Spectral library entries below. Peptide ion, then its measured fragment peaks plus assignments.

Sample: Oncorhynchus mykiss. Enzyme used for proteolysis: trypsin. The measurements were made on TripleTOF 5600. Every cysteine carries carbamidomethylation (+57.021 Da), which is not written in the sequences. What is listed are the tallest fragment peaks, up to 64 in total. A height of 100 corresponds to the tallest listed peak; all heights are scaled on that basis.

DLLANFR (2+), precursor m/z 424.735
201.124 50 a2+
229.119 22 b2+
234.141 1
262.123 1
296.198 1
305.160 3 y2-NH3+
310.681 2 y5++
322.185 1
329.202 1
342.199 4
402.175 2
419.201 1 y3-NH3+
436.233 15 y3+
489.261 1 y4-H2O+
505.674 1
507.269 67 y4+
508.279 4
578.343 1
603.331 3 y5-NH3+
620.354 100 y5+
743.448 1
Probability correct: 99%

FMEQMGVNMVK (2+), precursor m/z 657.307
203.118 75
207.118 5
218.092 5
235.110 5
243.087 5
246.179 12 y2+
251.123 84 a2+
261.088 6
271.144 8
279.117 25 b2+
282.141 8
326.188 6
345.160 8 internal-VNM
346.135 6
351.229 6
371.167 9
371.216 6
377.217 8 y3+
380.166 6 a3+
399.207 6
402.175 10
408.159 19 b3+
457.228 7
491.266 36 y4+
499.237 10
513.202 8
536.219 10 b4+
568.344 9
571.336 9
625.238 9
629.336 8
644.260 8
647.354 39 y6+
655.303 100
659.131 9
659.307 11
660.006 13
660.278 8
665.359 8
732.399 8
761.352 9
772.315 6
778.399 61 y7+
788.443 8
829.423 30
888.442 8
889.415 14
889.484 9
906.454 33 y8+
920.441 6
986.576 14
1000.464 11
1015.485 12
1017.482 13 y9-H2O+
1018.499 4
1035.499 69 y9+
1068.446 8 b9+
1087.515 6
1088.478 5
1101.578 12
1135.562 8
1136.497 3
1166.542 12 y10+
1214.695 5
Probability correct: 99%

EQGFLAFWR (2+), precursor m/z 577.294
205.101 2
211.141 1
212.103 4
213.097 1
214.085 1
217.076 1
223.075 5
230.114 3 a2+
233.167 3 internal-FL-CO
240.097 20 b2-H2O+
258.110 6 b2+
261.160 2 internal-FL
280.091 3
284.106 4
297.121 24 b3-H2O+
306.166 2
315.133 3 b3+
318.187 4
334.159 5 internal-FW
344.169 11 y2-NH3+
361.200 19 y2+
398.186 4
399.164 8
416.196 16
439.262 5
444.186 14 b4-H2O+
445.169 3 b4-NH3+
462.811 3
491.232 5 y3-NH3+
503.770 4
508.263 31 y3+
548.313 3
552.338 3
557.277 7 b5-H2O+
579.305 85 y4+
604.308 5
626.870 2
628.300 4 b6-H2O+
635.244 2
665.426 2
692.386 86 y5+
714.475 3
733.357 2
827.555 2
839.464 17 y6+
879.448 3 y7-NH3+
883.549 4
896.480 100 y7+
919.454 1
924.615 13
1007.536 4
1008.509 4
1022.564 1
1033.484 3
1040.543 1
1059.591 1
1090.392 1
1129.528 1
1146.510 1
1332.750 1
Probability correct: 99%